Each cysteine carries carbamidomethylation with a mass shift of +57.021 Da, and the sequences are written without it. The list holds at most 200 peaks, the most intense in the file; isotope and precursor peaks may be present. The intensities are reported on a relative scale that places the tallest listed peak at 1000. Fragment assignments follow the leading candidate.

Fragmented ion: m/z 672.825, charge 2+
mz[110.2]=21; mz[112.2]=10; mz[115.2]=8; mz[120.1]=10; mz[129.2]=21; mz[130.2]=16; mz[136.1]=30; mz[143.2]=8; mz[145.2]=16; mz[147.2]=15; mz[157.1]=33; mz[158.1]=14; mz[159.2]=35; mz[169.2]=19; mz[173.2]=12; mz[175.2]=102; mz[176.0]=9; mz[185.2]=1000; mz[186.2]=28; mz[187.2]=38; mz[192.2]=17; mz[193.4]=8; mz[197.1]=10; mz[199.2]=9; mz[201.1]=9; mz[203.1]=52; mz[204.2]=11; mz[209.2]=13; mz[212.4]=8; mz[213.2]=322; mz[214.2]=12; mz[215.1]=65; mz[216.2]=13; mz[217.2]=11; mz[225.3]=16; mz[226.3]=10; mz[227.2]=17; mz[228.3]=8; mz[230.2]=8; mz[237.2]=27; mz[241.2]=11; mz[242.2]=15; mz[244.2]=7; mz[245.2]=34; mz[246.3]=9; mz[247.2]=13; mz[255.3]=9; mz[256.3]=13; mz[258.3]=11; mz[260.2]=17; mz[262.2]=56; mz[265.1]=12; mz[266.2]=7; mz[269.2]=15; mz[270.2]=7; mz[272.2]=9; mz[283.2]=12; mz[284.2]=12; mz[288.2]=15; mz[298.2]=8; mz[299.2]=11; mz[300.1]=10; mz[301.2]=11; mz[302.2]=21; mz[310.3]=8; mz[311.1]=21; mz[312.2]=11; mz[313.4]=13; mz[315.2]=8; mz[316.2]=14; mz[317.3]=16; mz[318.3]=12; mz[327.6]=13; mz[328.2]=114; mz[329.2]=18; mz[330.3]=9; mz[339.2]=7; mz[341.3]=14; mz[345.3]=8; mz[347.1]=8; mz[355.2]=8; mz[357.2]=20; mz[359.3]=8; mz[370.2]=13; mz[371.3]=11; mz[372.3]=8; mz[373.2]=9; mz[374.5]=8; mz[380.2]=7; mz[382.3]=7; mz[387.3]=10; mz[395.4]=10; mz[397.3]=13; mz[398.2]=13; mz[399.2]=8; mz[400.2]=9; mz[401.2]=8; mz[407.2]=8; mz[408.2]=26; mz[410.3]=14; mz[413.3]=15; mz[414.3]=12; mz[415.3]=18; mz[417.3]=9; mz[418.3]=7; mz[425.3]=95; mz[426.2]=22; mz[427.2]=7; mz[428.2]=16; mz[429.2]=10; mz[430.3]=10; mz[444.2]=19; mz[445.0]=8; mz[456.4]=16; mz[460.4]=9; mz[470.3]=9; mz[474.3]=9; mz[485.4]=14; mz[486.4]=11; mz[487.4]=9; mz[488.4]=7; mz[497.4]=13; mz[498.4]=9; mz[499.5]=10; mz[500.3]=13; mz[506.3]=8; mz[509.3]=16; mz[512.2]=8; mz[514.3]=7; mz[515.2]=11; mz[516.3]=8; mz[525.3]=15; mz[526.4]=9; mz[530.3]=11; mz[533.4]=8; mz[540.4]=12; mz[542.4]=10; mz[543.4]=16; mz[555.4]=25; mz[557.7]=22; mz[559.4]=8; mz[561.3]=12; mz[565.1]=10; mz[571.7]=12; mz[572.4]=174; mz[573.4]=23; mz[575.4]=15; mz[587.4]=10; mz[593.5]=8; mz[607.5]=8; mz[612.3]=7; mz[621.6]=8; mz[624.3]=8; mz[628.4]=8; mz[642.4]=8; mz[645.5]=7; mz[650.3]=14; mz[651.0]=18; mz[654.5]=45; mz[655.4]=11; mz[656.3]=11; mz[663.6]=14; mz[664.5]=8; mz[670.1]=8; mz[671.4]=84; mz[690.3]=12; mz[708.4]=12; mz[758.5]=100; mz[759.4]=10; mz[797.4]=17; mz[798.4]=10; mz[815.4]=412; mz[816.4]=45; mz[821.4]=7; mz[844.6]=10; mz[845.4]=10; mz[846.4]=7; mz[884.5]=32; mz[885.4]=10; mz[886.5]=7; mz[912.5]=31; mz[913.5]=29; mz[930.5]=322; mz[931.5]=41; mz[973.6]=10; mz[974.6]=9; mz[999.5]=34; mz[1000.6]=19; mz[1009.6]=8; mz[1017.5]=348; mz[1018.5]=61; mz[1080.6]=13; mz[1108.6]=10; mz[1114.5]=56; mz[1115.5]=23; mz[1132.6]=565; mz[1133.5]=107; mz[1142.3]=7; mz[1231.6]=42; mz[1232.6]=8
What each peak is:
- 175.2: y1
- 262.2: y2
- 425.3: y3
- 572.4: y4
- 758.5: y6
- 815.4: y7
- 930.5: y8
- 1017.5: y9
- 1132.6: y10
- 1231.6: y11
- 213.2: b2
- 328.2: b3
- 157.1: y1-H2O
- 245.2: y2-NH3
- 555.4: y4-NH3
- 912.5: y8-H2O
- 999.5: y9-H2O
- 1114.5: y10-H2O
- 185.2: a2
- 136.1: immonium Y
- 426.2: y3 M+1
- 573.4: y4 M+1
- 759.4: y6 M+1
- 816.4: y7 M+1
- 931.5: y8 M+1
- 1000.6: y9-H2O M+1
- 1018.5: y9 M+1
- 1133.5: y10 M+1
- 1232.6: y11 M+1
Ranking:
1. LVDSN(+0.98)GSVFYSR (confidence 0.90)
Modifications: deamidation on N5; Matched intensity: 65%; Backbone bonds with an ion: 10 of 11; Measured neutral mass: 1343.635 Da; Residues the ladder does not order: S7-V8

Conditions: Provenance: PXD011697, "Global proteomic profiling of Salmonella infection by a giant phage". The sample analysed here came from Salmonella phage SPN3US. The sample: material: cells; medium: M9CA medium with glucose. For digestion, trypsin was used. Tandem mass spectra were obtained on Orbitrap Fusion Lumos. The fragment scans are low resolution (about ±0.5 m/z).